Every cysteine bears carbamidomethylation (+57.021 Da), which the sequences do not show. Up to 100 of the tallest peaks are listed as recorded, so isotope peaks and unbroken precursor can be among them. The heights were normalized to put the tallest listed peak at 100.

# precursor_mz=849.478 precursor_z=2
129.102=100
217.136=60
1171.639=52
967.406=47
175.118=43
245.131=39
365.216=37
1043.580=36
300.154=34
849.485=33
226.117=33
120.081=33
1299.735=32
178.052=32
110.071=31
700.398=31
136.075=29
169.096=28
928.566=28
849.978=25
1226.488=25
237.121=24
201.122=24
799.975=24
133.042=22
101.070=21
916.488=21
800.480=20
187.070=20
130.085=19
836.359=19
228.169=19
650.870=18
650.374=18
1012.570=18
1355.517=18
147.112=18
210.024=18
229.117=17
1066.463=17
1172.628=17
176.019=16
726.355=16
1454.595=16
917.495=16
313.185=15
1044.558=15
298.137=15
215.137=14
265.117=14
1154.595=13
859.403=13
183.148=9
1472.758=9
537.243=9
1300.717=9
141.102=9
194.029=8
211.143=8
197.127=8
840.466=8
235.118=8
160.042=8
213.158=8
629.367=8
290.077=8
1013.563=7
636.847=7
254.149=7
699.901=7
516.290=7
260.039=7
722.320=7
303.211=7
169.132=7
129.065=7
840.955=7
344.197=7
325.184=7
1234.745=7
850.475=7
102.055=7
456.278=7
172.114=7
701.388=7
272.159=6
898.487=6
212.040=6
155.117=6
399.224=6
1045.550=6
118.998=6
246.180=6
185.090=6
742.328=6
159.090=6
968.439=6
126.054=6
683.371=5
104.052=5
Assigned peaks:
  175.118 y1
  516.290 y4
  629.367 y5
  928.566 y8
  1043.580 y9
  1171.639 y10
  1299.735 y11
  650.374 y11++
  699.901 y12++
  187.070 b2
  300.154 b3
  399.224 b4
  456.278 y8-NH3++
  1154.595 y10-NH3
  102.055 a1
  272.159 a3
  840.466 p-H2O++
  840.955 p-NH3++
  101.070 immonium Q
  650.870 y11++ 13C
Interpretation: EGIVKQDSLVINLNR
Probability: 0.99
Modifications: none
Molecular formula: C73H128N22O24
Theoretical neutral mass: 1696.9472 Da
Intensity explained: 22%
Bonds covered: 9 of 14
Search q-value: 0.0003
Neutral mass: 1696.941 Da
Residues whose order the peaks leave open: E1-G2, S8-V10, N12-N14

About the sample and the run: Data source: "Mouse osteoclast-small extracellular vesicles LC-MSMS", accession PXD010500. The sample originates from Mus musculus. Experimental condition: strain: RAW264.7; material: small extracellular vesicles from maturing osteoclasts; treatment: RANKL 100 ng/mL and M-CSF 10 ng/mL; medium: alpha-MEM with 10% FBS; extract: 100,000 g pellet, tryptic digest. Protein cleavage by trypsin. Spectra from Q Exactive.